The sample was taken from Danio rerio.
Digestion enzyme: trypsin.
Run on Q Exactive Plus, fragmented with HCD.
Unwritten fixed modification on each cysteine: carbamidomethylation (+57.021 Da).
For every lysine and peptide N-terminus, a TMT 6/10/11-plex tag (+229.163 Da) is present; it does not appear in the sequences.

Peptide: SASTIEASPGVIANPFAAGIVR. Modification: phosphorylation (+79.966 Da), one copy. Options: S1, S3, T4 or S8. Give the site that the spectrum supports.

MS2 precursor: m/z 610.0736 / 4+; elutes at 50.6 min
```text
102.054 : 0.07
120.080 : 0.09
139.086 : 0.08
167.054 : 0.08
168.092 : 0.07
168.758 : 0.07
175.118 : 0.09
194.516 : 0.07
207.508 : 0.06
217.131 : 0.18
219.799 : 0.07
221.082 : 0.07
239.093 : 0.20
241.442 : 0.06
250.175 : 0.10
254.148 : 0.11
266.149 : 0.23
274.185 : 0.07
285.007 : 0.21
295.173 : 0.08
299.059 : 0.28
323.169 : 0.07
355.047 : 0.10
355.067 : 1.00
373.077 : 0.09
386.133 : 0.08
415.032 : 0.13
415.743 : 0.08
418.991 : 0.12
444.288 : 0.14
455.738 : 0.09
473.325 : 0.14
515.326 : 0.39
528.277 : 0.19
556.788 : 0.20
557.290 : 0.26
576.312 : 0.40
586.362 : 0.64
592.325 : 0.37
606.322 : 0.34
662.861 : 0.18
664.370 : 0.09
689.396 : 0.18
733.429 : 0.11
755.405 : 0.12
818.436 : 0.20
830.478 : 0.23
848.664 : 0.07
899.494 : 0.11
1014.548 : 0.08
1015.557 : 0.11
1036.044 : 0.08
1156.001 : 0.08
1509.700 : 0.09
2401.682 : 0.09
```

Site assignment: S8 (SASTIEAS[Phospho]PGVIANPFAAGIVR). Modification at S8 explains b4 at 576.312, b5 at 689.396 and b6 at 818.436; modification at T4 does not. Agreement with b4 at 576.312, b5 at 689.396 and b6 at 818.436 is found for S8 but not for S3. ion(s): b4 at 576.312, b5 at 689.396 and b6 at 818.436 | fits: S8 | does not fit: S1.

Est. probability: 0.99
Annotated peaks: 102.054 -> imm. E, 120.080 -> imm. F, 175.118 -> y1, 254.148 -> internal PGV, 274.185 -> y2, 415.743 -> y8(2+), 444.288 -> y4, 515.326 -> y5, 576.312 -> b4, 586.362 -> y6, 689.396 -> b5, 733.429 -> y7, 818.436 -> b6, 830.478 -> y8, 1015.557 -> y10